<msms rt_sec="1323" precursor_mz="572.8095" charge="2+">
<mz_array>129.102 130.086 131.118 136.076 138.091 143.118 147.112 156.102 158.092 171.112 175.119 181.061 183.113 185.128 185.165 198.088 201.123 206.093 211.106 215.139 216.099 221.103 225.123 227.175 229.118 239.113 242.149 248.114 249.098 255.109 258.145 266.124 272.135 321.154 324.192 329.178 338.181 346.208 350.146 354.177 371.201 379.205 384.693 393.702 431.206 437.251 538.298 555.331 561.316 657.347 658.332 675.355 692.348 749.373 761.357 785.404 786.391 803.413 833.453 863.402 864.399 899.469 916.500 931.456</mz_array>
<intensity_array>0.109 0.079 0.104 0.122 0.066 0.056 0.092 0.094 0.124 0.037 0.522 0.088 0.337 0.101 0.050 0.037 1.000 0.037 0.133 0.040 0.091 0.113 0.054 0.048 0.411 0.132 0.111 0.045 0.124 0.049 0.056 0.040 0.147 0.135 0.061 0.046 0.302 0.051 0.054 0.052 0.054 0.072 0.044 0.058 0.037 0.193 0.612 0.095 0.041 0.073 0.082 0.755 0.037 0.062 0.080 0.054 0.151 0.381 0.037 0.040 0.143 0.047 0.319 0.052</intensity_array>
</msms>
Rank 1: EVLQHTVYR
Match confidence: 99%
Next best: none close
Formula: C51H81N15O15
Monoisotopic mass: 1143.6037 Da
Error: +0.7 ppm
Intensity explained: 68%
Bond coverage: 7 of 8
Organism: Proteus mirabilis
Observed mass: 1143.604 Da
Residues whose order the peaks leave open: E1-V2
Peak annotations: 175.119 [y1+]; 338.181 [y2+]; 437.251 [y3+]; 538.298 [y4+]; 675.355 [y5+]; 803.413 [y6+]; 916.500 [y7+]; 229.118 [b2+]; 158.092 [y1-NH3+]; 321.154 [y2-NH3+]; 657.347 [y5-H2O+]; 658.332 [y5-NH3+]; 329.178 [y5-H2O++]; 785.404 [y6-H2O+]; 786.391 [y6-NH3+]; 393.702 [y6-NH3++]; 899.469 [y7-NH3+]; 211.106 [b2-H2O+]; 324.192 [b3-H2O+]; 201.123 [a2+]; 221.103 [int(HT-H2O)]; 239.113 [int(HT)]; 242.149 [int(LQ)]; 266.124 [int(QH)]; 379.205 [int(LQH)]; 136.076 [immonium Y]

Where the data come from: The study covers Candida albicans and Proteus mirabilis HI4320. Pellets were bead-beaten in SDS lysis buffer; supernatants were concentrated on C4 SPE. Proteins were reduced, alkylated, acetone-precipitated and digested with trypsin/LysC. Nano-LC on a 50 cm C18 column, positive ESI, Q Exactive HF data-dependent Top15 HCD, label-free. Experimental condition: strain: HI4320; medium: KBM cell culture medium; treatment: none (unconditioned medium); time: 5 h. The enzyme used for digestion was trypsin. Measured on Q Exactive HF.